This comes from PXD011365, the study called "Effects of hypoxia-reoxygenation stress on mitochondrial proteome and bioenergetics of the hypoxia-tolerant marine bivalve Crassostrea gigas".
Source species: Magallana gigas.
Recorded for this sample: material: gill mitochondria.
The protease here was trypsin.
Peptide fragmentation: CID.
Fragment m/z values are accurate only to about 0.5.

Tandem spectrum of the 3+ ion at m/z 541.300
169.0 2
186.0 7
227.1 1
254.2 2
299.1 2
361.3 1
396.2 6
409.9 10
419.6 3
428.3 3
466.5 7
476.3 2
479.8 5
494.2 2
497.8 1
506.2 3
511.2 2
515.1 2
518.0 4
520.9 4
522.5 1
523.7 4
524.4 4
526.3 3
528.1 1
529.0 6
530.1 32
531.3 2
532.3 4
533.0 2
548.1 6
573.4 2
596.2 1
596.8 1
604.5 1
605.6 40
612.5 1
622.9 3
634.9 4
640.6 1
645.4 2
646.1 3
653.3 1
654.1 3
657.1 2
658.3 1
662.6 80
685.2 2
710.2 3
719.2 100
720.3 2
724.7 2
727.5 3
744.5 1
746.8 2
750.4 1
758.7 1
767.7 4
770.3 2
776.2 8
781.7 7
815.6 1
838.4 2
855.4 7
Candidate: ANINDYLTLKDITK, probability 99%
Modified residues: none; Formula: C72H120N18O24; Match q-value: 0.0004; Residues the ladder does not order: T8-K14
Labelled peaks: b2-NH3+ 169.0, b2+ 186.0, b3+ 299.1, b4-NH3+ 396.2, y7++ 409.9, y8++ 466.5, y9++ 548.1, y10++ 605.6, y11++ 662.6, y12++ 719.2, y13++ 776.2